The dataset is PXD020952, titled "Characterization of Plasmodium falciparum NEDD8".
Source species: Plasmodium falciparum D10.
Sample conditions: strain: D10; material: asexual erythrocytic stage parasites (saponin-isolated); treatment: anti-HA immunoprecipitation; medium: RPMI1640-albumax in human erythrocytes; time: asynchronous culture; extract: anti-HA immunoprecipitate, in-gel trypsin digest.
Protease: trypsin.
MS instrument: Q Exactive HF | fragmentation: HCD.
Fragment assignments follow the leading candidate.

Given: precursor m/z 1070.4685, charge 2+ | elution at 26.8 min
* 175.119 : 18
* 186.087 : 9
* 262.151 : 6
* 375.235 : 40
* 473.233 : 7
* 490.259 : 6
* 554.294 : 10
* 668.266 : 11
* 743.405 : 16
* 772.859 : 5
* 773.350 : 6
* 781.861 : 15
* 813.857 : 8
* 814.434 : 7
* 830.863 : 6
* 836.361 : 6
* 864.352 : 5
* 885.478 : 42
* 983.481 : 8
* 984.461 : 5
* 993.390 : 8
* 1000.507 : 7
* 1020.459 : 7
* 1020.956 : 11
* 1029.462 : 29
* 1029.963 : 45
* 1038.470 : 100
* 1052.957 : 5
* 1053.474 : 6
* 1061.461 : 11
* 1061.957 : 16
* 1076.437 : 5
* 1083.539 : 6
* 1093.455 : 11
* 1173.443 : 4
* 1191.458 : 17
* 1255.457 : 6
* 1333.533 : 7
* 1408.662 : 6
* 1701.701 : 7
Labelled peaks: 175.119 [y1]; 262.151 [y2]; 375.235 [y3]; 490.259 [y4]; 743.405 [y7]; 814.434 [y8]; 885.478 [y9]; 1000.507 [y10]; 186.087 [b2]; 864.352 [b9]; 993.390 [b10]; 1255.457 [b12]; 473.233 [y4-NH3]; 983.481 [y10-NH3]; 1083.539 [y11-CH4SO]; 1076.437 [b11-CH4SO]; 1191.458 [b12-CH4SO]; 1333.533 [b14-CH4SO]; 1701.701 [b18-CH4SO]; 836.361 [a9]; 1038.470 [precursor-CH4SO²⁺]; 1061.461 [precursor-H2O²⁺]; 1061.957 [precursor-NH3²⁺]
ID: GQVGGDVNVEM[Oxidation]DAAPGVDLSR, carrying a calcium ion in place of two protons (+37.947 Da) at an undetermined site, 0.90
From protein: Keratin, type I cytoskeletal 14 (KRT14, P02533)
Position in protein: 262-282
Precursor neutral mass: 2138.922 Da